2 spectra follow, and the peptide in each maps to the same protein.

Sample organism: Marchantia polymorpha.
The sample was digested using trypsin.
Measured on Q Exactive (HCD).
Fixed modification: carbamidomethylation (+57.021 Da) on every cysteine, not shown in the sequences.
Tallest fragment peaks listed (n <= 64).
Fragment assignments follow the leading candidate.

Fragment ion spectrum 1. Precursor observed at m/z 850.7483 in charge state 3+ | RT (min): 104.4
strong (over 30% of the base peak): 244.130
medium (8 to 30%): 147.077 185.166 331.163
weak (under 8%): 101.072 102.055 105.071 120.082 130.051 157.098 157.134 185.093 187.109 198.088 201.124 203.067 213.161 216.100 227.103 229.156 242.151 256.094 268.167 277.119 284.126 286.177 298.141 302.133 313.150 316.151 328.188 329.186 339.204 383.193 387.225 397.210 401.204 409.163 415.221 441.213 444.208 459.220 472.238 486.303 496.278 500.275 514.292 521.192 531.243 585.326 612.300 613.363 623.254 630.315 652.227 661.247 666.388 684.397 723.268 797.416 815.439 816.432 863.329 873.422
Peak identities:
147.08 → y1
244.13 → y2
331.16 → y3
459.22 → y4
213.16 → b2
328.19 → b3
415.22 → b4
514.29 → b5
613.36 → b6
684.40 → b7
815.44 → b8
130.05 → y1-NH3
227.10 → y2-NH3
313.15 → y3-H2O
441.21 → y4-H2O
397.21 → b4-H2O
496.28 → b5-H2O
666.39 → b7-H2O
185.17 → a2
387.23 → a4
157.10 → SP-CO internal
185.09 → SP internal
187.11 → SV internal
198.09 → QS-H2O internal
201.12 → SL internal
203.07 → DS internal
216.10 → QS internal
242.15 → LQ internal
268.17 → SVV-H2O internal
277.12 → FE internal
286.18 → SVV internal
298.14 → LDS-H2O internal
316.15 → LDS internal
329.19 → SLQ internal
401.20 → DSVV internal
444.21 → DSLQ internal
521.19 → FEED internal
101.07 → immonium Q
102.06 → immonium E
120.08 → immonium F
Top candidate: VLDSVVAMFEEDASAIVDSLQSPQ 99%

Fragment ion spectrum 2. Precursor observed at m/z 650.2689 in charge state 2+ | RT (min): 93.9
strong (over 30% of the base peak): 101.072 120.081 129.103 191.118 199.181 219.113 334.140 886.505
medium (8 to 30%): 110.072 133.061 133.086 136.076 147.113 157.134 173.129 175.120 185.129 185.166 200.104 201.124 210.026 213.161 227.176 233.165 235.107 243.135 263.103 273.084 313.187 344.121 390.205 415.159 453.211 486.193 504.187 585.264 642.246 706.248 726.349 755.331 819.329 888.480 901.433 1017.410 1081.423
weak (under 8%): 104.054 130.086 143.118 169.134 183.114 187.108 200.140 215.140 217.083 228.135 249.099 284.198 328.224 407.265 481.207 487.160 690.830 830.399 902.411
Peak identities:
133.06 → y1
504.19 → y4
706.25 → y6
819.33 → y7
1081.42 → y9
219.11 → b2
334.14 → b3
481.21 → b4
487.16 → y4-NH3
642.25 → y6-CH4SO
755.33 → y7-CH4SO
191.12 → a2
453.21 → a4
104.05 → immonium M
110.07 → immonium H
120.08 → immonium F
Top candidate: AFDFISDHM[+15.9949]SN 99%

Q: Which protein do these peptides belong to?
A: VHS domain-containing protein (AXG93_3005s1230, A0A176WLE0).

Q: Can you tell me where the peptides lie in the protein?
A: VLDSVVAMFEEDASAIVDSLQSPQ (342-365), AFDFISDHMSN (709-719).

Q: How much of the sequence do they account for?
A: 35 of the 727 residues, or 5%.